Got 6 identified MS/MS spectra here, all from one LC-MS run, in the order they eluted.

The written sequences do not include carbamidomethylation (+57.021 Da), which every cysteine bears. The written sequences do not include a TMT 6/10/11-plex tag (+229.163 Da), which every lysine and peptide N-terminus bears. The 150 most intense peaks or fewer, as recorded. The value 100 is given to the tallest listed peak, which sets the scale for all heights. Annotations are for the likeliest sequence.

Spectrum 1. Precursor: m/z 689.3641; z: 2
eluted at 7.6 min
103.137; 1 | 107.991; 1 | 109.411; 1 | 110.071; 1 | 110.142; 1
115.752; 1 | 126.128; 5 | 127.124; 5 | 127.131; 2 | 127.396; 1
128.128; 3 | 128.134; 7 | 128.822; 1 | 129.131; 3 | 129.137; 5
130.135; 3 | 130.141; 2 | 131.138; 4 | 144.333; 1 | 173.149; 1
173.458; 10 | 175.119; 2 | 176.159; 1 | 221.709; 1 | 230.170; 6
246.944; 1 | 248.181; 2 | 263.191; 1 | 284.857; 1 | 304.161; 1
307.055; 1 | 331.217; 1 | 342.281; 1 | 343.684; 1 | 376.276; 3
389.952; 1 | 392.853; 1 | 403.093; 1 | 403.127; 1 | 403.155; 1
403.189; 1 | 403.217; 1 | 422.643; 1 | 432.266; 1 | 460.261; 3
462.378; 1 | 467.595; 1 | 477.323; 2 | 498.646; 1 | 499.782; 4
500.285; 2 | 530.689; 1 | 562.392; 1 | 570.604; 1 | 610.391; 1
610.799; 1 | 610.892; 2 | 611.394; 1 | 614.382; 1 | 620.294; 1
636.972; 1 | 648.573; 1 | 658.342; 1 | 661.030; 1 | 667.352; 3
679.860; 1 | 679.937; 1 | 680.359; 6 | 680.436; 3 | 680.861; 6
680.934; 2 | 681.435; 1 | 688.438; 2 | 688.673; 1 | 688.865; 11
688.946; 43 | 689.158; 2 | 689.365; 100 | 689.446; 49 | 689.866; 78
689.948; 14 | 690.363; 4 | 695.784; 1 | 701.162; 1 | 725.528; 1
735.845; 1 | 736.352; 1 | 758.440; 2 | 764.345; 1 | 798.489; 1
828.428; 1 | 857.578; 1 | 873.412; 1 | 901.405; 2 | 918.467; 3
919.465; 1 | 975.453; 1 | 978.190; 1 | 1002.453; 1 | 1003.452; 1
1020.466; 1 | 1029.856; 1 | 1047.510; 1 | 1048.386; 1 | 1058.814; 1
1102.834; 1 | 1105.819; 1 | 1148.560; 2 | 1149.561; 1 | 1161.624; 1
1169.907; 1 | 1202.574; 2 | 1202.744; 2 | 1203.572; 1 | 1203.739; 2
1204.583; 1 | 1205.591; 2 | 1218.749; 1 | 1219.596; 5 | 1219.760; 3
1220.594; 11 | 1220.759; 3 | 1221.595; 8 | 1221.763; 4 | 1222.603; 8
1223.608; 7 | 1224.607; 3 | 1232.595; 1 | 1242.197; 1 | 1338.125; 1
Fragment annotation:
mz,ion
110.071,Imm-H
126.128,reporter ion
127.124,reporter ion
127.131,reporter ion
128.128,reporter ion
128.134,reporter ion
129.131,reporter ion
129.137,reporter ion
130.135,reporter ion
130.141,reporter ion
131.138,reporter ion
230.170,tag ion
331.217,b1
376.276,y1
432.266,a2
460.261,b2
477.323,y2
614.382,y3
620.294,b3
680.359,precursor-H2O²⁺
680.861,precursor-H2O²⁺ isotope
689.365,precursor²⁺
689.866,precursor²⁺ isotope
690.363,precursor²⁺ 2nd isotope
736.352,a5
758.440,y5
764.345,b5
873.412,a6
901.405,b6
918.467,y6
919.465,y6 isotope
1002.453,b7
1003.452,b7 isotope
1047.510,y7
Top candidate: TECGSHTK, probability 99%

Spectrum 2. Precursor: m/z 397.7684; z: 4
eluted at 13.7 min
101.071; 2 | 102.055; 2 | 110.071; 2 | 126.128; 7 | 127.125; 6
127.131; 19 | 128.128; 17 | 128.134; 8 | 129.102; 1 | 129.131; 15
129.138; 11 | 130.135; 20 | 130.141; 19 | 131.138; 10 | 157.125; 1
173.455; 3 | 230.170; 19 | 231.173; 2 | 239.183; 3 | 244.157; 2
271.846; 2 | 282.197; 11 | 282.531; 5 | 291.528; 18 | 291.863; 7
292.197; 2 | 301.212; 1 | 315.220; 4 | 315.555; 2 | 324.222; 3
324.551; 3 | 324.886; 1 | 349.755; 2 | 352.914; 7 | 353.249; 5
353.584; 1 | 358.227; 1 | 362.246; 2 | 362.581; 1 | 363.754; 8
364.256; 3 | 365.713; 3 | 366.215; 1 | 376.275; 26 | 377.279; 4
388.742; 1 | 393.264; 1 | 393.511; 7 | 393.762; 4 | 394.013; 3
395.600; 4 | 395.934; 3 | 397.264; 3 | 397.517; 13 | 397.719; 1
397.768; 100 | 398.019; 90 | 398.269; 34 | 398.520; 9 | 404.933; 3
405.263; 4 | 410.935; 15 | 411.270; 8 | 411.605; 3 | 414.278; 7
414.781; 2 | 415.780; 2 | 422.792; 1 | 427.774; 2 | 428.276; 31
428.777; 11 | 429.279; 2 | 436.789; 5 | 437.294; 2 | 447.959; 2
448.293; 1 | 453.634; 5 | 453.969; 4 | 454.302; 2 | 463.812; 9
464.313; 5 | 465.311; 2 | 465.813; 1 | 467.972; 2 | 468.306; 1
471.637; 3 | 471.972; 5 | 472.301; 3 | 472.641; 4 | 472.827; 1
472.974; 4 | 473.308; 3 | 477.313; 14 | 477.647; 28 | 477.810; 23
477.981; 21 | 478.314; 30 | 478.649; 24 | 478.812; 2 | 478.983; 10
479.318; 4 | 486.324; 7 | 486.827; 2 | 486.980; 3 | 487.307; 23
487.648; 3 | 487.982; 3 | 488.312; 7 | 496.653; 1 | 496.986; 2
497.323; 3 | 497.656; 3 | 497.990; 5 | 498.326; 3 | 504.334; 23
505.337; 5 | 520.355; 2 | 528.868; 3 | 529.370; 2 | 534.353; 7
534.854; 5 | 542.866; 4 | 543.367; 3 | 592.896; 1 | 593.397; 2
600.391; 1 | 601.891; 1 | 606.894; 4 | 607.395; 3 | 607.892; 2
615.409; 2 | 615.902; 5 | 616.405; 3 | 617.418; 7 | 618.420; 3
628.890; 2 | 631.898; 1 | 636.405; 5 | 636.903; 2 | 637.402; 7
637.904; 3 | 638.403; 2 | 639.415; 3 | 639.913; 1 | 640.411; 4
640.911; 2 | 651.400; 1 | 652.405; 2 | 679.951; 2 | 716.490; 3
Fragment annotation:
mz,ion
101.071,Imm-Q
102.055,Imm-E
126.128,reporter ion
127.125,reporter ion
127.131,reporter ion
128.128,reporter ion
128.134,reporter ion
129.131,reporter ion
129.138,reporter ion
130.135,reporter ion
130.141,reporter ion
131.138,reporter ion
230.170,tag ion
231.173,tag ion isotope
244.157,y2-NH3²⁺
291.528,b3³⁺
291.863,b3³⁺ isotope
292.197,b3³⁺ 2nd isotope
324.551,b4³⁺
324.886,b4³⁺ isotope
362.246,b5³⁺
362.581,b5³⁺ isotope
363.754,b2-NH3²⁺
364.256,b2-NH3²⁺ isotope
376.275,y1
377.279,y1 isotope
393.264,precursor-H2O⁴⁺
393.511,precursor-NH3⁴⁺
393.762,precursor-NH3⁴⁺ isotope
394.013,precursor-NH3⁴⁺ 2nd isotope
397.768,precursor⁴⁺
398.019,precursor⁴⁺ isotope
398.269,precursor⁴⁺ 2nd isotope
398.520,precursor⁴⁺ 3rd isotope
404.933,b6³⁺
405.263,b6³⁺ isotope
428.276,b3-NH3²⁺
428.777,b3-NH3²⁺ isotope
429.279,b3-NH3²⁺ 2nd isotope
436.789,b3²⁺
437.294,b3²⁺ isotope
477.313,b4-H2O²⁺
477.810,b4-NH3²⁺
486.324,b4²⁺
486.827,b4²⁺ isotope
487.307,y2-NH3
488.312,y2-NH3 isotope
504.334,y2
505.337,y2 isotope
534.353,b5-NH3²⁺
534.854,b5-NH3²⁺ isotope
542.866,b5²⁺
543.367,b5²⁺ isotope
592.896,y6-H2O²⁺
593.397,y6-H2O²⁺ isotope
600.391,y3-NH3
601.891,y6²⁺
606.894,b6²⁺
607.395,b6²⁺ isotope
607.892,b6²⁺ 2nd isotope
617.418,y3
618.420,y3 isotope
716.490,y4
Top candidate: RKEVLQK, probability 99%

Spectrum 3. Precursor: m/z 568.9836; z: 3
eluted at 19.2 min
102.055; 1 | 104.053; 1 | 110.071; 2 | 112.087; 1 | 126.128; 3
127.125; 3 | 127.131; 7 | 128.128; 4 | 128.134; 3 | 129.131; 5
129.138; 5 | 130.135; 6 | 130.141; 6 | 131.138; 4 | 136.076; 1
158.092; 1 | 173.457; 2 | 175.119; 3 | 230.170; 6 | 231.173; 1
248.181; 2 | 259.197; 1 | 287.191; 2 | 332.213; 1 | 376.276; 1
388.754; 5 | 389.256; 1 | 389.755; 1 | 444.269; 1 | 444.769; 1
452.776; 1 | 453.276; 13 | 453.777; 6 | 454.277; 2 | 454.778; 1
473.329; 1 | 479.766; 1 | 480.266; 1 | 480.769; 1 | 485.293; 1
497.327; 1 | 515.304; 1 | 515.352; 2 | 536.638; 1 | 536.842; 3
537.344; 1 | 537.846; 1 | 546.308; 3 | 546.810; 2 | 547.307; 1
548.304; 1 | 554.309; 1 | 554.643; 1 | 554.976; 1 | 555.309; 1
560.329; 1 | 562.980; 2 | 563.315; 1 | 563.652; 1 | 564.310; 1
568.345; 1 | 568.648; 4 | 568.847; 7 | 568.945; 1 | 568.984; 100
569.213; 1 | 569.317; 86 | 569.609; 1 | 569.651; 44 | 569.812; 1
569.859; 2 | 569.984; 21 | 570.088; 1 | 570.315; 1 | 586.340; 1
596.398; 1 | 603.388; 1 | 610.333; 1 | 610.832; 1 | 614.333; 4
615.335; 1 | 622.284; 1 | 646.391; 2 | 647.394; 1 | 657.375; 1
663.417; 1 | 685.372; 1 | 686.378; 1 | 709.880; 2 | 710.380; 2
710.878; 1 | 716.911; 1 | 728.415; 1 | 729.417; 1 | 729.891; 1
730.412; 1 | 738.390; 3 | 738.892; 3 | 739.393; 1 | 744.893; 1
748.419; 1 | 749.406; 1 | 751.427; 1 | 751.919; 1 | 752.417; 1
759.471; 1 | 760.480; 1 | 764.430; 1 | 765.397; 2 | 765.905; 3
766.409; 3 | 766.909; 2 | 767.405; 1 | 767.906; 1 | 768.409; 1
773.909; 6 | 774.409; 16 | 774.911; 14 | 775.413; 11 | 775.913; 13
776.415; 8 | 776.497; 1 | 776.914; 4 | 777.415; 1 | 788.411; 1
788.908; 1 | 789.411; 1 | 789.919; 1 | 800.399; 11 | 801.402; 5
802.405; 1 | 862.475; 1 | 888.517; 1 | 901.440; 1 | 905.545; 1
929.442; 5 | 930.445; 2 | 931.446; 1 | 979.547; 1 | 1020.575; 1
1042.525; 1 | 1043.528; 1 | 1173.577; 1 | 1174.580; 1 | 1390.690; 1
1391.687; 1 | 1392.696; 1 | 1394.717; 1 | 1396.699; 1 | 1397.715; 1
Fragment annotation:
mz,ion
102.055,Imm-E
104.053,Imm-M
112.087,Imm-R-NH3
126.128,reporter ion
127.125,reporter ion
127.131,reporter ion
128.128,reporter ion
128.134,reporter ion
129.131,reporter ion
129.138,reporter ion
130.135,reporter ion
130.141,reporter ion
131.138,reporter ion
158.092,y1-NH3
175.119,y1
230.170,tag ion
231.173,tag ion isotope
259.197,a1
287.191,b1
332.213,y3²⁺
388.754,y4²⁺
389.256,y4²⁺ isotope
389.755,y4²⁺ 2nd isotope
444.269,y5-H2O²⁺
444.769,y5-H2O²⁺ isotope
453.276,y5²⁺
453.777,y5²⁺ isotope
454.277,y5²⁺ 2nd isotope
454.778,y5²⁺ 3rd isotope
485.293,b3
515.352,y2-NH3
546.308,y7²⁺
546.810,y7²⁺ isotope
547.307,y7²⁺ 2nd isotope
562.980,precursor-H2O³⁺
563.315,precursor-H2O³⁺ isotope
563.652,precursor-H2O³⁺ 2nd isotope
568.984,precursor³⁺
569.317,precursor³⁺ isotope
569.651,precursor³⁺ 2nd isotope
569.984,precursor³⁺ 3rd isotope
586.340,a4
610.832,y8²⁺
614.333,b4
615.335,b4 isotope
646.391,y3-NH3
647.394,y3-NH3 isotope
657.375,a5
663.417,y3
685.372,b5
686.378,b5 isotope
709.880,y10²⁺
710.380,y10²⁺ isotope
710.878,y10²⁺ 2nd isotope
759.471,y4-NH3
760.480,y4-NH3 isotope
776.497,y4
800.399,b6
801.402,b6 isotope
802.405,b6 2nd isotope
888.517,y5-NH3
901.440,a7
905.545,y5
929.442,b7
930.445,b7 isotope
931.446,b7 2nd isotope
1020.575,y6
1042.525,b8
1043.528,b8 isotope
1173.577,b9
1174.580,b9 isotope
Top candidate: GPTEADELMKR, probability 99%

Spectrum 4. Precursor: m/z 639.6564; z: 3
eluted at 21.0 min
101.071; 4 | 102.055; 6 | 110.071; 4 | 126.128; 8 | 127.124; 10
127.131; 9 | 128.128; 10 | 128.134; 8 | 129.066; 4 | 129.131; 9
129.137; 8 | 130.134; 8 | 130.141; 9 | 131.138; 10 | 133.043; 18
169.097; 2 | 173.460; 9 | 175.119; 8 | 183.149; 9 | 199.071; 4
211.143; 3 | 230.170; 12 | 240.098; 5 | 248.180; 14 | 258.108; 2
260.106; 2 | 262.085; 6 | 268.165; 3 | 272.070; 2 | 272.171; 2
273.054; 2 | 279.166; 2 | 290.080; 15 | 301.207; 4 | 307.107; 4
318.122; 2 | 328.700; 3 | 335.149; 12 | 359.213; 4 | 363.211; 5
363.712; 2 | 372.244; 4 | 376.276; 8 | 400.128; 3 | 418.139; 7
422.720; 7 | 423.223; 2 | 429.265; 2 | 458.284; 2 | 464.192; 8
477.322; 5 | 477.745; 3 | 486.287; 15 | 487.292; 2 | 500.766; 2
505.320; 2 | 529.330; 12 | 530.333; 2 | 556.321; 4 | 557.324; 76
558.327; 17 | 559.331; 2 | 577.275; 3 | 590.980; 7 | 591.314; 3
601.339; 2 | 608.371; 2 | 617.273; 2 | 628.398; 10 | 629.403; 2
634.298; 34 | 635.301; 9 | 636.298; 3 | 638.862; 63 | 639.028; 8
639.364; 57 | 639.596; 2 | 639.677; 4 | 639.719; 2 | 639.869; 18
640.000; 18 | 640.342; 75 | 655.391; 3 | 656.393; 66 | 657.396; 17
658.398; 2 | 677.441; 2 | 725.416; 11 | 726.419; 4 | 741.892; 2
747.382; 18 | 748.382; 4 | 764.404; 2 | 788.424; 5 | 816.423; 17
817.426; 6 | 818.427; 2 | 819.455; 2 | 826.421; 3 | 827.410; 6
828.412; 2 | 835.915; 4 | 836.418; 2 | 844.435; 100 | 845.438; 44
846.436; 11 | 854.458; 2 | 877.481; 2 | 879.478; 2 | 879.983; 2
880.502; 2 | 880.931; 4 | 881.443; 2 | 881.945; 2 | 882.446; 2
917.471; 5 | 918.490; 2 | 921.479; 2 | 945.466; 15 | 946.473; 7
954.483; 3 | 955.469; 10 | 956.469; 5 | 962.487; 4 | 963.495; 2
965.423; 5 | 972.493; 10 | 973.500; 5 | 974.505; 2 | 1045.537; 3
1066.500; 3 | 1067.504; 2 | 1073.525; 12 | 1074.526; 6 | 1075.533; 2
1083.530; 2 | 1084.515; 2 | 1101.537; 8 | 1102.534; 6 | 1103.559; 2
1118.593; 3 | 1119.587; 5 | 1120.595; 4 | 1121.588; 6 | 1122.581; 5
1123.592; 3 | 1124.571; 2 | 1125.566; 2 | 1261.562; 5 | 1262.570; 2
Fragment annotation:
mz,ion
101.071,Imm-Q
102.055,Imm-E
126.128,reporter ion
127.124,reporter ion
127.131,reporter ion
128.128,reporter ion
128.134,reporter ion
129.066,internal-AG
129.131,reporter ion
129.137,reporter ion
130.134,reporter ion
130.141,reporter ion
131.138,reporter ion
133.043,Imm-C(cam)
175.119,y1
183.149,internal-PL-CO
211.143,internal-PL
230.170,tag ion
240.098,internal-EQ-H2O
258.108,internal-EQ
260.106,internal-VC
262.085,internal-CE-CO
268.165,internal-PLG
272.070,internal-CE-H2O
290.080,internal-CE
301.207,b1
318.122,y2-NH3
335.149,y2
372.244,b2
400.128,internal-CEQ-H2O
418.139,internal-CEQ
422.720,y7²⁺
423.223,y7²⁺ isotope
429.265,b3
464.192,y3
477.745,y8-H2O²⁺
486.287,b4
487.292,b4 isotope
529.330,a5
530.333,a5 isotope
557.324,b5
558.327,b5 isotope
559.331,b5 2nd isotope
577.275,y4
617.273,y5-NH3
628.398,a6
629.403,a6 isotope
634.298,y5
635.301,y5 isotope
636.298,y5 2nd isotope
656.393,b6
657.396,b6 isotope
658.398,b6 2nd isotope
747.382,y6
748.382,y6 isotope
788.424,a7
816.423,b7
817.426,b7 isotope
818.427,b7 2nd isotope
826.421,y7-H2O
827.410,y7-NH3
828.412,y7-NH3 isotope
844.435,y7
845.438,y7 isotope
846.436,y7 2nd isotope
917.471,a8
945.466,b8
946.473,b8 isotope
954.483,y8-H2O
955.469,y8-NH3
956.469,y8-NH3 isotope
972.493,y8
973.500,y8 isotope
974.505,y8 2nd isotope
1073.525,b9
1074.526,b9 isotope
1075.533,b9 2nd isotope
1083.530,y9-H2O
1084.515,y9-NH3
1101.537,y9
1102.534,y9 isotope
1261.562,y10
1262.570,y10 isotope
Top candidate: AAGGAVCEQPLGLECR, probability 99%

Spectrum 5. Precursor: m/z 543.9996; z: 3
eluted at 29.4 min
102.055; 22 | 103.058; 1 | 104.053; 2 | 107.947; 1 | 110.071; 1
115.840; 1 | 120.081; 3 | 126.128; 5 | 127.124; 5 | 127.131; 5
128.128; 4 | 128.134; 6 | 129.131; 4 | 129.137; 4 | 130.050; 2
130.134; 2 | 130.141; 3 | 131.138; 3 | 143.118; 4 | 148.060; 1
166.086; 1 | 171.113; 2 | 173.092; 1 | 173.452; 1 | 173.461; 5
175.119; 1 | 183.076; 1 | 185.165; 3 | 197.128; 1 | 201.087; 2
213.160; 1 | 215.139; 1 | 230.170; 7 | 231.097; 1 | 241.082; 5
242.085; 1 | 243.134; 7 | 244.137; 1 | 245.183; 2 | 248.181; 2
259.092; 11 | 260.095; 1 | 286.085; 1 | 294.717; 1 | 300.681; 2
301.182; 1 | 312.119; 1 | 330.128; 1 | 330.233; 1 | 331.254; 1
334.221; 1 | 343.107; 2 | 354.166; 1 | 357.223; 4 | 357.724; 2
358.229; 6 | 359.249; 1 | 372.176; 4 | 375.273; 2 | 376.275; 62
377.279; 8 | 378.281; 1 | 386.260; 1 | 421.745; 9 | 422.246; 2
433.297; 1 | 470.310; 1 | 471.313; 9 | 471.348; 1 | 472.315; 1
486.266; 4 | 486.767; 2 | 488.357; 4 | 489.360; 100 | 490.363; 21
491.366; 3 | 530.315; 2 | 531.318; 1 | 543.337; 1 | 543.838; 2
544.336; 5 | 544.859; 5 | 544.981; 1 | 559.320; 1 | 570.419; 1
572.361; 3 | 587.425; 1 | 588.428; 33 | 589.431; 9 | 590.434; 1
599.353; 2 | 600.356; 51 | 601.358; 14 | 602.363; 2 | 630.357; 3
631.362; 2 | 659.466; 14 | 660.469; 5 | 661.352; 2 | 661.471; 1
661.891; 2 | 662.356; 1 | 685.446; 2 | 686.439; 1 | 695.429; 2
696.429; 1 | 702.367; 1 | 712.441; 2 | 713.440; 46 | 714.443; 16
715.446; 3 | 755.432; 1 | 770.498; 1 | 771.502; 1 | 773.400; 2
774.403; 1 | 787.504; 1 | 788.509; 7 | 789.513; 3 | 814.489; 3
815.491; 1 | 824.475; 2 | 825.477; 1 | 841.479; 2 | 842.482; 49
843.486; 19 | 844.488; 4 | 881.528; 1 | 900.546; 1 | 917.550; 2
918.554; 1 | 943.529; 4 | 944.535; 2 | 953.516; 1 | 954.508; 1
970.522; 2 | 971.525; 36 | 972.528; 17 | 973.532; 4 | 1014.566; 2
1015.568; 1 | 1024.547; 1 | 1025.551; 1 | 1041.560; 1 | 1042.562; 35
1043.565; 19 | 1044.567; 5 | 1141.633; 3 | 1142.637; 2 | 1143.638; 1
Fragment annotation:
mz,ion
102.055,Imm-E
103.058,Imm-E isotope
126.128,reporter ion
127.124,reporter ion
127.131,reporter ion
128.128,reporter ion
128.134,reporter ion
129.131,reporter ion
129.137,reporter ion
130.134,reporter ion
130.141,reporter ion
131.138,reporter ion
143.118,internal-AV-CO
171.113,internal-AV
173.092,internal-EA-CO
183.076,internal-EA-H2O
185.165,internal-VL-CO
201.087,internal-EA
213.160,internal-VL
215.139,internal-LE-CO
230.170,tag ion
231.097,internal-EE-CO
241.082,internal-EE-H2O
242.085,internal-EE-H2O isotope
243.134,internal-LE
244.137,internal-LE isotope
245.183,y2²⁺
259.092,internal-EE
260.095,internal-EE isotope
294.717,y3²⁺
312.119,internal-EEA-H2O
330.128,internal-EEA
330.233,y4²⁺
354.166,internal-ELE-H2O
358.229,b1
359.249,y1-NH3
372.176,internal-ELE
376.275,y1
377.279,y1 isotope
378.281,y1 2nd isotope
471.313,b2
471.348,y2-H2O
472.315,b2 isotope
489.360,y2
490.363,y2 isotope
491.366,y2 2nd isotope
570.419,y3-H2O
572.361,a3
588.428,y3
589.431,y3 isotope
590.434,y3 2nd isotope
600.356,b3
601.358,b3 isotope
602.363,b3 2nd isotope
659.466,y4
660.469,y4 isotope
661.471,y4 2nd isotope
685.446,a4
695.429,b4-H2O
696.429,b4-H2O isotope
713.440,b4
714.443,b4 isotope
715.446,b4 2nd isotope
770.498,y5-H2O
771.502,y5-H2O isotope
788.509,y5
789.513,y5 isotope
814.489,a5
815.491,precursor²⁺
824.475,b5-H2O
825.477,b5-H2O isotope
842.482,b5
843.486,b5 isotope
844.488,b5 2nd isotope
917.550,y6
918.554,y6 isotope
943.529,a6
944.535,a6 isotope
953.516,b6-H2O
971.525,b6
972.528,b6 isotope
973.532,b6 2nd isotope
1014.566,a7
1015.568,a7 isotope
1024.547,b7-H2O
1025.551,b7-H2O isotope
1042.562,b7
1043.565,b7 isotope
1044.567,b7 2nd isotope
1141.633,b8
1142.637,b8 isotope
1143.638,b8 2nd isotope
Top candidate: QLELEEAVLK, probability 99%

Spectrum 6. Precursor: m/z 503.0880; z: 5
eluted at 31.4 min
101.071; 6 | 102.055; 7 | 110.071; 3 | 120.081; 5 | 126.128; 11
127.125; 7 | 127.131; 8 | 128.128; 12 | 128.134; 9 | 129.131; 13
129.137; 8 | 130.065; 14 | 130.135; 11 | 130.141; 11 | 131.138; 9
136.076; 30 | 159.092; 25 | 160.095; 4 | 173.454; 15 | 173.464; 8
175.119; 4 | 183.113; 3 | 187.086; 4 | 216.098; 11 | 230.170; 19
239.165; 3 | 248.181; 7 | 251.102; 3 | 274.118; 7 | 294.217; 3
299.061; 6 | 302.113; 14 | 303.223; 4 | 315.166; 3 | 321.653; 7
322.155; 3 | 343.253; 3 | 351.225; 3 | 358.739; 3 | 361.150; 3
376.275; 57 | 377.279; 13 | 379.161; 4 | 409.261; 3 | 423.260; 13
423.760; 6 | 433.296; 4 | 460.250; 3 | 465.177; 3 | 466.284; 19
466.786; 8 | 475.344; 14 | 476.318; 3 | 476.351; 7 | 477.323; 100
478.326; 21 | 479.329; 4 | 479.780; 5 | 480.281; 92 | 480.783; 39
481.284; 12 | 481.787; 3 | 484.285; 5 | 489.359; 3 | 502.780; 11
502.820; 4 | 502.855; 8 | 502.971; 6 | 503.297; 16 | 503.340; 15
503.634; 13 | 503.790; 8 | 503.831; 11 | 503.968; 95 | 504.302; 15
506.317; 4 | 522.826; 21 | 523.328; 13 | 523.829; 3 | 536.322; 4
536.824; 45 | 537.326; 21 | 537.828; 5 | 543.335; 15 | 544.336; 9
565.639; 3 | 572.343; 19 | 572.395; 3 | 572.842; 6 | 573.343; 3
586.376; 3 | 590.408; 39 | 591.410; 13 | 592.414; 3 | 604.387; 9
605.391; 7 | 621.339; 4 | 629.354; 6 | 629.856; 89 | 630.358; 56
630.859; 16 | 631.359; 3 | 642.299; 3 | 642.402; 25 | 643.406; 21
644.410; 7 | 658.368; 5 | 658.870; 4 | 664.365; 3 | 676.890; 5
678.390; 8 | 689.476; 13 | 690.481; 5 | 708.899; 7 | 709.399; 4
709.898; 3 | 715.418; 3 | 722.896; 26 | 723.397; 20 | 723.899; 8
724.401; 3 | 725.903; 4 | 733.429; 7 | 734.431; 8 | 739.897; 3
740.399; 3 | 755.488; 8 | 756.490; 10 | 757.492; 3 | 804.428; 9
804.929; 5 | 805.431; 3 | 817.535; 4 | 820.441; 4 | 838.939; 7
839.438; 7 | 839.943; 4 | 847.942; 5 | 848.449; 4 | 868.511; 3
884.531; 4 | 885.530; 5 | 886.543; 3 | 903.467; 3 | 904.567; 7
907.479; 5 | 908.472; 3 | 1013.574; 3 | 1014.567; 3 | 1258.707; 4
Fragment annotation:
mz,ion
101.071,Imm-Q
102.055,Imm-E
126.128,reporter ion
127.125,reporter ion
127.131,reporter ion
128.128,reporter ion
128.134,reporter ion
129.131,reporter ion
129.137,reporter ion
130.135,reporter ion
130.141,reporter ion
131.138,reporter ion
136.076,Imm-Y
159.092,Imm-W
160.095,Imm-W isotope
216.098,internal-SQ
230.170,tag ion
239.165,y2²⁺
251.102,internal-YS
274.118,internal-DW-CO
294.217,b1²⁺
302.113,internal-DW
315.166,internal-SQV
358.739,b2²⁺
361.150,internal-YSQ-H2O
376.275,y1
377.279,y1 isotope
379.161,internal-YSQ
423.260,b3²⁺
423.760,b3²⁺ isotope
465.177,internal-DWY
477.323,y2
478.326,y2 isotope
479.329,y2 2nd isotope
480.281,b4²⁺
480.783,b4²⁺ isotope
481.284,b4²⁺ 2nd isotope
481.787,b4²⁺ 3rd isotope
536.824,b5²⁺
537.326,b5²⁺ isotope
537.828,b5²⁺ 2nd isotope
572.343,b6²⁺
572.395,y3-H2O
572.842,b6²⁺ isotope
573.343,b6²⁺ 2nd isotope
590.408,y3
591.410,y3 isotope
592.414,y3 2nd isotope
621.339,b7-NH3²⁺
629.856,b7²⁺
630.358,b7²⁺ isotope
630.859,b7²⁺ 2nd isotope
631.359,b7²⁺ 3rd isotope
689.476,y4
690.481,y4 isotope
722.896,b8²⁺
723.397,b8²⁺ isotope
723.899,b8²⁺ 2nd isotope
724.401,b8²⁺ 3rd isotope
804.428,b9²⁺
804.929,b9²⁺ isotope
805.431,b9²⁺ 2nd isotope
817.535,y5
838.939,b10-H2O²⁺
839.438,b10-H2O²⁺ isotope
839.943,b10-H2O²⁺ 2nd isotope
847.942,b10²⁺
848.449,b10²⁺ isotope
903.467,b11-NH3²⁺
904.567,y6
1258.707,b7
Top candidate: KEENLADWYSQVITK, probability 99%

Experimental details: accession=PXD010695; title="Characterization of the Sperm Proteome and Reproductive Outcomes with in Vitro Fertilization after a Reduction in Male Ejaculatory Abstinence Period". The sample was sourced from Homo sapiens. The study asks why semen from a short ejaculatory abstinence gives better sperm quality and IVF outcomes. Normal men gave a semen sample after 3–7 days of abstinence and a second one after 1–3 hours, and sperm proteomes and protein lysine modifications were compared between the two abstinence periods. Conditions of this sample: material: sperm from semen; clinical group: normal. The protein sample was treated with trypsin for digestion. Spectra from Orbitrap Fusion, fragmentation method HCD.